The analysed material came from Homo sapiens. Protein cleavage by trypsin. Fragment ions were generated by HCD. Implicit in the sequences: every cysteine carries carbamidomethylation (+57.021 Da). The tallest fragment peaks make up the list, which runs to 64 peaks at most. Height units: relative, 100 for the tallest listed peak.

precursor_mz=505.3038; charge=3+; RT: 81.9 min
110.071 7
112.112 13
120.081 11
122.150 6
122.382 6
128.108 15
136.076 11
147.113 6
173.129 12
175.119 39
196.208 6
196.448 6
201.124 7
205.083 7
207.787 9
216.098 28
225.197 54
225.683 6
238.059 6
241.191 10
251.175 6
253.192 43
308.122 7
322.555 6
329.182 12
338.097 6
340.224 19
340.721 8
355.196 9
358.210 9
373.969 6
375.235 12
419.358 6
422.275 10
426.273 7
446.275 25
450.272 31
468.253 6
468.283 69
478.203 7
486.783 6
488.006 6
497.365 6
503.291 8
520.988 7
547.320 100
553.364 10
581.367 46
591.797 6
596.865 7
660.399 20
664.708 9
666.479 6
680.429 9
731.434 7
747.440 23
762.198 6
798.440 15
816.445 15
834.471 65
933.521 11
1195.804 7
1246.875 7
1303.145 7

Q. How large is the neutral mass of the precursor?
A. Taking the proton mass 1.00728 off the m/z and then multiplying by 3 gives 1512.890 Da.

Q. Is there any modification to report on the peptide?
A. The answer is yes: acetylation on the N-terminus.

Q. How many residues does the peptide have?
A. Residue count: 14.

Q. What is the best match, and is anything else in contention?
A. (ac)-LVVQVVSSITASLR
Match confidence: very high

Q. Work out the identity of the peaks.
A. 175.119 is y1 +R | 375.235 is y3 +SL | 446.275 is y4 +A | 547.320 is y5 +T | 660.399 is y6 +I | 747.440 is y7 +S | 834.471 is y8 +S | 933.521 is y9 +V | 581.367 is b5 | 680.429 is b6 +V | 358.210 is y3-NH3 | 816.445 is y8-H2O | 128.108 is a1 | 426.273 is int VVQV

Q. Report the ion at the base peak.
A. mz=547.320; ion=y5; description=the last 5 residues (TASLR), charge 1+